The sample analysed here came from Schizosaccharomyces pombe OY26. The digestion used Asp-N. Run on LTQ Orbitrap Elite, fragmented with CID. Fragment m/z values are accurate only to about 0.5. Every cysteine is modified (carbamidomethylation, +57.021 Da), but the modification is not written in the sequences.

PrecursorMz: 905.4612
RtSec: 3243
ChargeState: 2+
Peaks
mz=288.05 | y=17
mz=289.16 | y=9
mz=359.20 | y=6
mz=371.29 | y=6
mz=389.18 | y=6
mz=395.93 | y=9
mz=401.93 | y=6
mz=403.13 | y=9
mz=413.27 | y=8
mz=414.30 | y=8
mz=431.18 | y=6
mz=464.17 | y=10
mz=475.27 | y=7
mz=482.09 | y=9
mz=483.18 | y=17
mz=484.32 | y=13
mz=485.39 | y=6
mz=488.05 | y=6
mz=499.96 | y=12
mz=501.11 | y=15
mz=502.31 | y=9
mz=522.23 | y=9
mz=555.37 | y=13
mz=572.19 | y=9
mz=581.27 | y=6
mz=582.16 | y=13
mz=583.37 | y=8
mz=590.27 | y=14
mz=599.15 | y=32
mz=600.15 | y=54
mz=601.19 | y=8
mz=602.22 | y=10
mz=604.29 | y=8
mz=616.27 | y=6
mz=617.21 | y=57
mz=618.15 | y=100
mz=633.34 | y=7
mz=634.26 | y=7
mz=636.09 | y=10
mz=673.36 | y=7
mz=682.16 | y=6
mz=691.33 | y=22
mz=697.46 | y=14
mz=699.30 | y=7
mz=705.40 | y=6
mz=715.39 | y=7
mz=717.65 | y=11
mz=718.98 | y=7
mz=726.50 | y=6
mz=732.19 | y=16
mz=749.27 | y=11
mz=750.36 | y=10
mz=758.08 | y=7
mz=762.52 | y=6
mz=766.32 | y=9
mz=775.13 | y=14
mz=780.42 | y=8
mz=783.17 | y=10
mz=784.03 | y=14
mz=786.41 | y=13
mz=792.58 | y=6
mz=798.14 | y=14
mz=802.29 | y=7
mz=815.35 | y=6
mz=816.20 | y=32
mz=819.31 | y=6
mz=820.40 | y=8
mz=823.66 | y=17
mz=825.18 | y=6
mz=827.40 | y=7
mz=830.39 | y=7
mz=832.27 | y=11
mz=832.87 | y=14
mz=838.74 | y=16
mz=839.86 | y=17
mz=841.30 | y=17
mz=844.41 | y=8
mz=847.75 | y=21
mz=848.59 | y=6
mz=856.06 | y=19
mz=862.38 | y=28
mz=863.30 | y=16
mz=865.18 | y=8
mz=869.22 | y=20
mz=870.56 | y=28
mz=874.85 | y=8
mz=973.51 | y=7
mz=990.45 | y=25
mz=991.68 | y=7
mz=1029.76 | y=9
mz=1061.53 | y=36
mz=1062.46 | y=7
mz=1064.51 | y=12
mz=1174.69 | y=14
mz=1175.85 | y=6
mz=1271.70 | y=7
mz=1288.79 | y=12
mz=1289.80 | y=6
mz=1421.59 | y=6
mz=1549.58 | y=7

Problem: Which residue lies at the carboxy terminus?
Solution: Lysine, K.

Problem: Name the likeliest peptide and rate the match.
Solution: {"DENYNLAKTQMLKNK": "confident"}

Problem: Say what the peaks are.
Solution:
359.20	b3
371.29	y3-H2O
389.18	y3
522.23	b4
616.27	y5-NH3
618.15	b5-H2O
633.34	y5
636.09	b5
726.50	y12++
732.19	b6-NH3
749.27	b6
802.29	b7-H2O
820.40	b7
844.41	y7-H2O
862.38	y7
863.30	y7 isotope
973.51	y8-NH3
990.45	y8
1061.53	y9
1062.46	y9 isotope
1174.69	y10
1175.85	y10 isotope
1271.70	y11-NH3
1288.79	y11
1289.80	y11 isotope
1421.59	b12
1549.58	b13

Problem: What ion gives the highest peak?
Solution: m/z 618.15 is b5-H2O: the first 5 residues (DENYN), charge 1+ after loss of water.